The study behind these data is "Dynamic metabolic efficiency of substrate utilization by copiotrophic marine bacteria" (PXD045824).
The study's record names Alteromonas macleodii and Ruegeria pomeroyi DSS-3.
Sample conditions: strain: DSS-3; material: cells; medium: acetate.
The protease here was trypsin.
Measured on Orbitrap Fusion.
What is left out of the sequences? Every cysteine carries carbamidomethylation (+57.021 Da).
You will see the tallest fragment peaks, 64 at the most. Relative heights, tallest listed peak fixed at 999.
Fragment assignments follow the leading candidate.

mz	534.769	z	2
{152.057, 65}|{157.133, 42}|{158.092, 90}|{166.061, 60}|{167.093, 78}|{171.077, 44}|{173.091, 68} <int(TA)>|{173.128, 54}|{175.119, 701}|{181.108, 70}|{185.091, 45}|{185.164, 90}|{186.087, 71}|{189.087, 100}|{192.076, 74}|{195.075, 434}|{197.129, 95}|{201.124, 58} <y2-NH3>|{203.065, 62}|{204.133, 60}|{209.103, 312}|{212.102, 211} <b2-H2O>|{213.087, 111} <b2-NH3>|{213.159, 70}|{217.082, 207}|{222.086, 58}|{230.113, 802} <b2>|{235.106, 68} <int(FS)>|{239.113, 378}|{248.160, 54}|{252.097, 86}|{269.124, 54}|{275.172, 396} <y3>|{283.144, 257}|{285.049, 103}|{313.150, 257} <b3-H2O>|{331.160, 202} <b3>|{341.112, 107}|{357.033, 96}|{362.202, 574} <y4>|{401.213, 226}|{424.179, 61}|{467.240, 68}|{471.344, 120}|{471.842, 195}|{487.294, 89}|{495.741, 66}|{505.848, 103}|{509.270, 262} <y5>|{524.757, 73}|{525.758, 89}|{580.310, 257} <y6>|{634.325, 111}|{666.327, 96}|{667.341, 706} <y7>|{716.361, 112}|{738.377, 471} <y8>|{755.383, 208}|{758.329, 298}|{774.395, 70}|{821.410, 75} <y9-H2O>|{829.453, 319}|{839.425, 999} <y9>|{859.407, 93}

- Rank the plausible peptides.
  TQTASAFSGAK (almost certain, 99%)

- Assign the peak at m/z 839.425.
  m/z 839.425 is y9: the last 9 residues (TASAFSGAK), charge 1+.

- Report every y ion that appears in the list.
  y3, y4, y5, y6, y7, y8 and y9.

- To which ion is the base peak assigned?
  Ion: y9. m/z: 839.425. Corresponds to the last 9 residues (TASAFSGAK), charge 1+.